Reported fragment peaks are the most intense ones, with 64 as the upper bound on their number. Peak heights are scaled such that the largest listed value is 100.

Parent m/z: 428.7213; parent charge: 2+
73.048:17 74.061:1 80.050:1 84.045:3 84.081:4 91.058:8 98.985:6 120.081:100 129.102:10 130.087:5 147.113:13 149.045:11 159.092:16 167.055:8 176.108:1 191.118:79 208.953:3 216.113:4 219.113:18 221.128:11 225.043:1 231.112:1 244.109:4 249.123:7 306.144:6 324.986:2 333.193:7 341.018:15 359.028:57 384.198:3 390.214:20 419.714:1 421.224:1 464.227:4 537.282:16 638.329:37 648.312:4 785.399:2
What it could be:
  AFTFGWK (0.99)
Mods: none
Precursor mass error: +0.1 ppm
Explained intensity: 72%
Backbone bonds with an ion: 6 of 6
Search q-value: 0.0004
From protein: DNA-directed RNA polymerase subunit Rpo4 (rpoF, A0A060HPQ3)
Observed mass: 855.428 Da
Residues the ladder does not order: none
Fragment ions: 120.081 [imm(F)]; 191.118 [a2]; 638.329 [y5]; 390.214 [y3]; 219.113 [b2]; 537.282 [y4]; 159.092 [imm(W)]; 147.113 [y1]; 221.128 [FT-CO internal]; 129.102 [y1-H2O]; 333.193 [y2]; 249.123 [FT internal]; 306.144 [TFG internal]; 130.087 [y1-NH3]; 244.109 [GW internal]; 216.113 [GW-CO internal]; 84.081 [imm(K-NH3)]; 384.198 [y6-H2O²⁺]; 785.399 [y6]; 419.714 [prec-H2O²⁺]; 74.061 [imm(T)]; 231.112 [FT-H2O internal]

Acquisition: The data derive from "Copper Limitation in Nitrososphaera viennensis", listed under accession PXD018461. This sample is of Nitrososphaera viennensis EN76 origin. The protease used was trypsin. Source instrument: Q Exactive Plus. These are deconvoluted peaks, so an ion of higher charge, the precursor included, can appear at its 1+ m/z.